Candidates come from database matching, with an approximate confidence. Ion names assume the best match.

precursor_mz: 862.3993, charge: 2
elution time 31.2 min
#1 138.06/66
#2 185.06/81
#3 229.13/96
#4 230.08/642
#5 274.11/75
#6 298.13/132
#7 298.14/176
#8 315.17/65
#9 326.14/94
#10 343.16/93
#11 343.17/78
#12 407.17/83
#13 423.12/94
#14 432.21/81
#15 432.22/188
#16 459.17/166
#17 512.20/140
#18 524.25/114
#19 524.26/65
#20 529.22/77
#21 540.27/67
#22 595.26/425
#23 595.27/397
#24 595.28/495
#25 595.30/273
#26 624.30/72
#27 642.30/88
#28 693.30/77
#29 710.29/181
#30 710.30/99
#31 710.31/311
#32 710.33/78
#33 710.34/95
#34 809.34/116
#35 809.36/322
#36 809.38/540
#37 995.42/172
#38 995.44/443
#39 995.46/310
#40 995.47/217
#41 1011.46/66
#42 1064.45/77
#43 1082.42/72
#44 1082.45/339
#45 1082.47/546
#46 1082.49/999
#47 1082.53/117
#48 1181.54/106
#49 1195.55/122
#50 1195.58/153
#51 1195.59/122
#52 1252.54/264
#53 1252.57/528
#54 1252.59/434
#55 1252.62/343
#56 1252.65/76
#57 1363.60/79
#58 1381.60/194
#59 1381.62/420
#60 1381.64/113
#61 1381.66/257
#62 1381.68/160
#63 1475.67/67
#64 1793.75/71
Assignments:
229.13: y2-NH3
230.08: b2
343.16: b3
343.17: int GER
432.22: y4
512.20: b5-NH3
529.22: b5
595.28: y5
624.30: b6-H2O
710.31: y6
809.36: b14-NH3^2+
809.38: y7
995.46: y8
1082.49: y9
1195.58: y10
1252.59: y11
1381.64: y12
Peptide: DNLEGLSWVDYGERA (99%)
Formula: C75H110N20O27; Calculated monoisotopic mass: 1722.7849 Da; Mass error: -0.5 ppm; Bonds covered: 10 of 14; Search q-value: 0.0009; Protein match: Solute carrier family 12 member 4 (SLC12A4, Q9UP95); Position in protein: 18-32; Taxon: Homo sapiens; Measured neutral mass: 1722.784 Da; Residues whose order the peaks leave open: D1-N2, G12-A15

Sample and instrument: This sample is of Homo sapiens origin. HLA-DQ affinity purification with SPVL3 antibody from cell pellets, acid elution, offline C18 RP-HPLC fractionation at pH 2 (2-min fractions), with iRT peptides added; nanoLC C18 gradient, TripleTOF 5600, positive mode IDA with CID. Data were acquired on peptides that had not been treated with a protease. Instrument for these spectra: TripleTOF 5600.